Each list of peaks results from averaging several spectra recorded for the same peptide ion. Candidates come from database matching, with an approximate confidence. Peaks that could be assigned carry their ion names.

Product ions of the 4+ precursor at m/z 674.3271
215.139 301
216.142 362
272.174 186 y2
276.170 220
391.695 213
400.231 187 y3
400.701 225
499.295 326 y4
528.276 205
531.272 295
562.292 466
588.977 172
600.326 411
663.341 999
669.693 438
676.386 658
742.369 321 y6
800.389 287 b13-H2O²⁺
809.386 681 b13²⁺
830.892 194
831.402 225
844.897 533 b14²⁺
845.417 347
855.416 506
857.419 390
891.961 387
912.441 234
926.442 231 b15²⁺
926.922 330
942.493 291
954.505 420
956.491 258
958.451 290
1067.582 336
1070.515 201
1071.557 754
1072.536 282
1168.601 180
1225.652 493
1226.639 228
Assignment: ARENEQQYIREAEAYTNEVQPR
Conf.: fairly confident
Alternative assignments: none close
PTMs: none
Calculated monoisotopic mass: 2693.2794 Da
Protein: Modulator of FtsH protease HflK (hflK, P0ABC7)
Position in protein: 257-278
Species: Escherichia coli
Residues whose order the peaks leave open: A1-E13, N17-E18, P21-R22

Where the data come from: Derived from Escherichia coli. Fragmentation by HCD.